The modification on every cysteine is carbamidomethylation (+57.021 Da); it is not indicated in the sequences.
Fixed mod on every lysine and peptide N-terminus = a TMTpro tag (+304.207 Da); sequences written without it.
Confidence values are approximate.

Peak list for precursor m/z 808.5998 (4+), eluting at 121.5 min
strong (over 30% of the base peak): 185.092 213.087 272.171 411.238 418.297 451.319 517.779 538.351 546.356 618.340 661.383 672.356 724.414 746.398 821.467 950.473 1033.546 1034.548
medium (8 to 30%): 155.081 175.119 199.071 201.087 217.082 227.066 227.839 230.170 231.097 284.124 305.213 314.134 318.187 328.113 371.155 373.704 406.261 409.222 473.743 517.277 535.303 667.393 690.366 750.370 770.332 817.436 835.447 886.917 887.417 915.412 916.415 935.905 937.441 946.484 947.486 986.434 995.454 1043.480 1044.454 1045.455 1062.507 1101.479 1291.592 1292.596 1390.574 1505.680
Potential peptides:
1. LQDSSDPDTGSEEEGSSRLS[+79.9663]PPHS[+79.9663]PR: tentative
2. LQDSSDPDTGSEEEGSS[+79.9663]RLSPPHS[+79.9663]PR: doubtful
3. LQDSSDPDTGS[+79.9663]EEEGSSRLSPPHS[+79.9663]PR: doubtful
4. LQDSSDPDTGSEEEGS[+79.9663]SRLSPPHS[+79.9663]PR: doubtful
The site of the modification is ambiguous.
From protein: Rho guanine nucleotide exchange factor 2 (ARHGEF2, Q92974) | Species: Homo sapiens | Observed mass: 3230.370 Da
Marked peaks (top candidate): 950.473 -> b6; 661.383 -> b3; 418.297 -> b1; 272.171 -> y2; 672.356 -> y6-H3PO4; 546.356 -> b2; 305.213 -> cleaved tag; 175.119 -> y1; 817.436 -> b5-H2O; 770.332 -> y6; 328.113 -> int(DPD); 835.447 -> b5; 314.134 -> int(PDT); 986.434 -> y18-H3PO4²⁺; 371.155 -> int(PDTG); 935.905 -> y17-H3PO4²⁺

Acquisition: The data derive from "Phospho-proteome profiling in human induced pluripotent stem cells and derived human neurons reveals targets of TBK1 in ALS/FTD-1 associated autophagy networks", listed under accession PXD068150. Organism of origin: Homo sapiens. The sample: method: TMTpro 18-plex, Orbitrap HCD MS2. The digestion used trypsin. The data were collected using HCD fragmentation.